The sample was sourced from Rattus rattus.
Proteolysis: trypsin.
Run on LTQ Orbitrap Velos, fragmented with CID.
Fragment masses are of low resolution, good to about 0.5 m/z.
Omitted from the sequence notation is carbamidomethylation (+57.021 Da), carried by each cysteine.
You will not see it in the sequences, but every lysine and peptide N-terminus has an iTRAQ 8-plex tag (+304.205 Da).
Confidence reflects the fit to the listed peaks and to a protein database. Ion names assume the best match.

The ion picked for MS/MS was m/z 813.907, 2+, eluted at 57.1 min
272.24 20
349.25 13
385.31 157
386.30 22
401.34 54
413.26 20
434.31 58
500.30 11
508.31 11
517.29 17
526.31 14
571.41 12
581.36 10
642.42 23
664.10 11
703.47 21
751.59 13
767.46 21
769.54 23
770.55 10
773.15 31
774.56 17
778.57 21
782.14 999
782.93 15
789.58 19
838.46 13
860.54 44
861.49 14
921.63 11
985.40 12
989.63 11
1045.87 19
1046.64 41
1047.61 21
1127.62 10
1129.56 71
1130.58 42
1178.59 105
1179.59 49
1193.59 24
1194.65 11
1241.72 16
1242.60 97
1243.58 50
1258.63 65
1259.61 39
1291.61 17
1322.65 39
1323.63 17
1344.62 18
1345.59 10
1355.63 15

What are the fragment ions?
y2 +PR = 272.24, y3 +I = 385.31, y4 +D = 500.30, y5 +A = 571.41, y6 +A = 642.42, y8 +AF = 860.54, y10 +GE = 1046.64, y11 +M(ox) = 1193.59, b1 +E = 434.31, b4 +M(ox)GE = 767.46, b8 = 1127.62, b9 +D = 1242.60, y3 M+1 = 386.30, y8 M+1 = 861.49, y10 M+1 = 1047.61, y11 M+1 = 1194.65, b9 M+1 = 1243.58

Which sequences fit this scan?
1. EM(ox)GEAFAADIPR (0.99)

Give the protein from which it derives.
AP-2 complex subunit alpha (Ap2a1, A0A8I6A4J2, Rattus norvegicus), residues 177 to 188.

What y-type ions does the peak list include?
y2, y3, y4, y5, y6, y8, y10 and y11.